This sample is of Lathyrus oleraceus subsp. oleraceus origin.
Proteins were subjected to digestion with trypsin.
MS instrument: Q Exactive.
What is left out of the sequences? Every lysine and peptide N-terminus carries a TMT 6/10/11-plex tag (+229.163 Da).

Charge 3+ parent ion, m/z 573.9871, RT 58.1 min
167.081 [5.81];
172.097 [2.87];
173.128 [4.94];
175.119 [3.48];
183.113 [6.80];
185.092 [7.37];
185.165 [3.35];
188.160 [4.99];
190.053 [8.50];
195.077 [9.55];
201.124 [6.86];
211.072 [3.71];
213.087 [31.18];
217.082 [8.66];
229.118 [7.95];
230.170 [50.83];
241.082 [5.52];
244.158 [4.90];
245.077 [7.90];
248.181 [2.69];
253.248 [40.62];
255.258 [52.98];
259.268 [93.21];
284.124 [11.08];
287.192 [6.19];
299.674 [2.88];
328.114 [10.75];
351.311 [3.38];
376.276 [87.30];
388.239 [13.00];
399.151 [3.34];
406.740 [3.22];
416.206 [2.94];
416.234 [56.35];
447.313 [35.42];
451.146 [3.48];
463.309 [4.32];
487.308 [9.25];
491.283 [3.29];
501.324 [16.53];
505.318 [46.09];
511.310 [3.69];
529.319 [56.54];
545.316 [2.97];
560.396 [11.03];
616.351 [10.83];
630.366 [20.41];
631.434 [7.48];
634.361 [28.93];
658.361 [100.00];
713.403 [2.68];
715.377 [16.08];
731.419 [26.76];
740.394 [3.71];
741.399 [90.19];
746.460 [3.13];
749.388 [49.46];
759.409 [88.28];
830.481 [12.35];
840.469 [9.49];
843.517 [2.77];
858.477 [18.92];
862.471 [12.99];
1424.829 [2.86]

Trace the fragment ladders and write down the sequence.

From precursor m/z 573.9871 and charge 3+, the neutral mass comes to 1718.939 Da.

y-ion series, C-terminus onward, starting at 19.018 (water plus a proton):
y1 376.276: +357.258 = K(+229.16)
y2 505.318: +129.042 = a gap consistent with E
y3 634.361: +129.043 = E
y4 749.388: +115.027 = D
y5 862.471: +113.083 = L/I
Last y ion to MH+: 857.48 = an unresolved gap

With a proton (1.007) as the starting point, the b ladder from the N-terminus reads:
b1 287.192: +286.185 = G with the terminal +229.16
b2 416.234: +129.042 = E
b3 529.319: +113.085 = L/I
b4 658.361: +129.042 = E
b5 759.409: +101.048 = T
b6 858.477: +99.068 = V

So far the sequence reads GELETVLDE[gap 129.042]K, with masses in place of the unread parts. L is written for L/I.

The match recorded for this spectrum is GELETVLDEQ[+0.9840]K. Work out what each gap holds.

129.042: Q[+0.9840], 129.043 by calculation
Whole peptide: calculated 1718.934 Da, measured 1718.939.

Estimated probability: 99%
Assignments: internal-TV-CO (173.128), internal-TV-H2O (183.113), internal-TV (201.124), internal-DE-CO (217.082), internal-LD (229.118), intact tag (230.170), internal-DE (245.077), b(1) (287.192), y(1) (376.276), a(2) (388.239), b(2) (416.234), y(2)-H2O (487.308), a(3) (501.324), y(2) (505.318), b(3)-H2O (511.310), b(3) (529.319), y(3)-H2O (616.351), a(4) (630.366), y(3) (634.361), b(4) (658.361), a(5) (731.419), b(5)-H2O (741.399), y(4) (749.388), b(5) (759.409), a(6) (830.481), b(6)-H2O (840.469), b(6) (858.477), y(5) (862.471)